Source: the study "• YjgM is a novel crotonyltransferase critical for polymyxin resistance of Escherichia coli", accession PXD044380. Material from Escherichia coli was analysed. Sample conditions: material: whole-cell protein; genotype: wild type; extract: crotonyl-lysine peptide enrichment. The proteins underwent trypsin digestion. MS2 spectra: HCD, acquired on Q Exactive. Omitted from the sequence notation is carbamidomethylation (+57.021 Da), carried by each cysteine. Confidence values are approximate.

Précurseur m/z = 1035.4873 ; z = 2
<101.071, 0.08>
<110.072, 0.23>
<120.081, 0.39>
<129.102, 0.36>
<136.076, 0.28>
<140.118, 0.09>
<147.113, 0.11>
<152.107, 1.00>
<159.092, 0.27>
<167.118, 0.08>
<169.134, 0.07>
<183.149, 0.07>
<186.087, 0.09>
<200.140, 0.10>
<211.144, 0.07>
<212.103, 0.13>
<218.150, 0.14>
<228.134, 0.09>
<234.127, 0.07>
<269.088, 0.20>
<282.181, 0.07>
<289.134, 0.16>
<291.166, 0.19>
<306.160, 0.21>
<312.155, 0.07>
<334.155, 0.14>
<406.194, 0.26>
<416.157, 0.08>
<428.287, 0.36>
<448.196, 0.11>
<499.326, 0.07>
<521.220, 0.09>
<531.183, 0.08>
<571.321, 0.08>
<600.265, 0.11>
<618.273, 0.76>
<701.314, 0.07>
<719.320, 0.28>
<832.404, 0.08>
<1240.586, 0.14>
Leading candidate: WFNADK[Crotonyl]GFGFITPDDGSK (confidence 0.99)
Elemental formula: C97H132N22O29
Calculated monoisotopic mass: 2068.9531 Da
Intensity explained: 51%
Neutral mass: 2068.960 Da
Residues the ladder does not order: W1-F2, A4-K6, G7-F10, G16-S17
Peak labels: 120.081 -> F immonium, 129.102 -> y1-H2O, 147.113 -> y1, 159.092 -> W immonium, 186.087 -> int(NA), 291.166 -> y3, 306.160 -> a2, 312.155 -> int(DK[Crotonyl]), 334.155 -> b2, 406.194 -> y4, 448.196 -> b3, 521.220 -> y5, 600.265 -> y6-H2O, 618.273 -> y6, 701.314 -> y7-H2O, 719.320 -> y7, 832.404 -> y8, 1240.586 -> y12